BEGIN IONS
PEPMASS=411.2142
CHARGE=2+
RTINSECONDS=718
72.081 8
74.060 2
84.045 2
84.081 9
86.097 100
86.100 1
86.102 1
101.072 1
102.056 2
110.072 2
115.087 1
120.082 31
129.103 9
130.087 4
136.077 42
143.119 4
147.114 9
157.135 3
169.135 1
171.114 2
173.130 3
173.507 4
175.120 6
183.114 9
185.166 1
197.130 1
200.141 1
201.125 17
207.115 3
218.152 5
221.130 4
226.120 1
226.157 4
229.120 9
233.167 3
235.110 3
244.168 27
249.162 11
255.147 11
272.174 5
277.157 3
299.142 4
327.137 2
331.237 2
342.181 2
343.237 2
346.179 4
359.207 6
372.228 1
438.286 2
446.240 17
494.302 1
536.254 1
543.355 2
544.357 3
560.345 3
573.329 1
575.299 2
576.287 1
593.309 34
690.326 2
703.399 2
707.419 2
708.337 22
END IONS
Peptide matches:
1. LDFSSPR	very high, 99%
Mods: none | Error: +7.2 ppm | Share of listed intensity explained: 55% | Cleavages seen: 6 of 6 | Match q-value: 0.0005 | From protein: Nuclear localization sequence-binding protein (NSR1, P27476) | Location: 340-346 | Taxon: Saccharomyces cerevisiae | Order not fixed by the main ion series: none
Matched peaks:
175.120 → y1+
272.174 → y2+
359.207 → y3+
446.240 → y4+
593.309 → y5+
708.337 → y6+
229.120 → b2+
255.147 → y2-NH3+
342.181 → y3-NH3+
575.299 → y5-H2O+
576.287 → y5-NH3+
690.326 → y6-H2O+
201.125 → a2+
207.115 → int. FS-CO
235.110 → int. FS
86.097 → imm(L/I)
120.082 → imm(F)

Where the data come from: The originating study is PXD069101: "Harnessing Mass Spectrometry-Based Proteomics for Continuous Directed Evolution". Sample origin: Saccharomyces cerevisiae. Sample conditions: method: nano C18 LC, Orbitrap Fusion DDA, label-free. Digestion: trypsin. Dissociation method: HCD.